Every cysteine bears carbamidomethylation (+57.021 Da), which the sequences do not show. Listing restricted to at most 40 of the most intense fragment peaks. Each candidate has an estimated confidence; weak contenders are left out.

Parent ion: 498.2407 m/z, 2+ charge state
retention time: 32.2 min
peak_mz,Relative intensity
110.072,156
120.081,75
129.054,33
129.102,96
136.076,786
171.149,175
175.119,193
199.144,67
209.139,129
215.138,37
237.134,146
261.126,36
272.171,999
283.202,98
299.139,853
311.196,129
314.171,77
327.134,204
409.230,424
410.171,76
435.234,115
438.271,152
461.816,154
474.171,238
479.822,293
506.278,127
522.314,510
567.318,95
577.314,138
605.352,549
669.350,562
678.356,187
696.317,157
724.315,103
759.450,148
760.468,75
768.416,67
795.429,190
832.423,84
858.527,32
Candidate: YYM(+15.99)LHPR
Chance of being right: 0.99
Molecular formula: C46H66N12O11S; Source protein: Zinc finger matrin-type protein 4 (ZMAT4, Q9H898); Position in protein: 45-51; Protein's organism: Homo sapiens; Neutral mass: 994.467 Da; Residues the ladder does not order: none
Labelled peaks: 175.119 = y1, 272.171 = y2, 409.230 = y3, 522.314 = y4, 669.350 = y5, 327.134 = b2, 474.171 = b3, 724.315 = b5, 605.352 = y5-CH4SO, 768.416 = y6-CH4SO, 410.171 = b3-CH4SO, 299.139 = a2, 696.317 = a5, 261.126 = int(M(+15.99)L), 110.072 = imm. H, 136.076 = imm. Y

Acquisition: Biological source: Homo sapiens. Fragmentation was done with HCD.